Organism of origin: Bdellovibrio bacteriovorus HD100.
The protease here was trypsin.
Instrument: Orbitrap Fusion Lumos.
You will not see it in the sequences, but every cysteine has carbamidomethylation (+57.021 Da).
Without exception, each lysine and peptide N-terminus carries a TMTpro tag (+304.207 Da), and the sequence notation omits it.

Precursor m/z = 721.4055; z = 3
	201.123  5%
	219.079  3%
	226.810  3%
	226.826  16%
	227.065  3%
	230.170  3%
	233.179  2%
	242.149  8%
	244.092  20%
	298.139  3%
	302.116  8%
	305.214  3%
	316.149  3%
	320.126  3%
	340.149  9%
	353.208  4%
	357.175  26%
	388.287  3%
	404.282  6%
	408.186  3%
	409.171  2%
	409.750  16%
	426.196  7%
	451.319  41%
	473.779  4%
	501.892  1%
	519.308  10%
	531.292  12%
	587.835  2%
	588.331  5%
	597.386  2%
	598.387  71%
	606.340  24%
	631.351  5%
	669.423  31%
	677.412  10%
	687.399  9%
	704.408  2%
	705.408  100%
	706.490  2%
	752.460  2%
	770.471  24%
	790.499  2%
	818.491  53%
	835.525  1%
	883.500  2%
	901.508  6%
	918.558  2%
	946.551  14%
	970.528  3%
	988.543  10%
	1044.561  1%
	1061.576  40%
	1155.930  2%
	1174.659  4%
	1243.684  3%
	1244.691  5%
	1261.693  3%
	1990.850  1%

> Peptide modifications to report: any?
No.

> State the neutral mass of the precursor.
2161.195 Da = 3 × (m/z − 1.00728).

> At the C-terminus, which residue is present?
Lysine, K.

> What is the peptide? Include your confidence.
VDSVLQDISMTAFK
Match probability: 99%
Runners-up: none

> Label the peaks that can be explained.
y1 (451.319), y2 (598.387), y3 (669.423), y4 (770.471), y5 (901.508), y6 (988.543), b1 (404.282), b2 (519.308), b3 (606.340), b4 (705.408), b5 (818.491), b6 (946.551), b7 (1061.576), b8 (1174.659), b9 (1261.693), y4-H2O (752.460), y5-H2O (883.500), y6-H2O (970.528), b3-H2O (588.331), b4-H2O (687.399), b9-H2O (1243.684), a4 (677.412), a5 (790.499), a6 (918.558), int(IS) (201.123), int(SM) (219.079), int(LQ) (242.149), int(QD) (244.092), int(DIS-H2O) (298.139), int(SMT-H2O) (302.116), int(DIS) (316.149), int(SMT) (320.126), int(LQD) (357.175), cleaved tag (305.214), b9-H2O isotope (1244.691)

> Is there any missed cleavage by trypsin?
Missed sites: 0.